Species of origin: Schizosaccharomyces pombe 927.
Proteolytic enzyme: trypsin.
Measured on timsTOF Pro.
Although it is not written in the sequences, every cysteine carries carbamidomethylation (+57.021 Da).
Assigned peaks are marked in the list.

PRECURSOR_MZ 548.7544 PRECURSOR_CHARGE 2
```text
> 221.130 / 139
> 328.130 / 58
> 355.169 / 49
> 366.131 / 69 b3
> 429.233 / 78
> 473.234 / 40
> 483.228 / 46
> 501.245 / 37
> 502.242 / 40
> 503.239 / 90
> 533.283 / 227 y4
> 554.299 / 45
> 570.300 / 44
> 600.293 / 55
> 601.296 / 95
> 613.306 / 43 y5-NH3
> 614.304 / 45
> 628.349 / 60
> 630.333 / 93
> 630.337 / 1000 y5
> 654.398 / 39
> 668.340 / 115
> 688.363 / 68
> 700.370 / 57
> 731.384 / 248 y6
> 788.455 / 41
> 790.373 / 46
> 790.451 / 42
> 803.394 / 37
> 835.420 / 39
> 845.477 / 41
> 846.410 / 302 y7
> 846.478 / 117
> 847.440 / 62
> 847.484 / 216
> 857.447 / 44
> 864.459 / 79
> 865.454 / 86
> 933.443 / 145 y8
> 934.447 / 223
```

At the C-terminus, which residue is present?
R (arginine).

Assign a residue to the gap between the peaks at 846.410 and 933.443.
Taking the difference yields 87.033, in agreement with serine (S), residue mass 87.032.

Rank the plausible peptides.
1. YSDTPWATR (99%)

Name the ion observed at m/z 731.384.
What appears at m/z 731.384 is y6, namely the last 6 residues (TPWATR), charge 1+.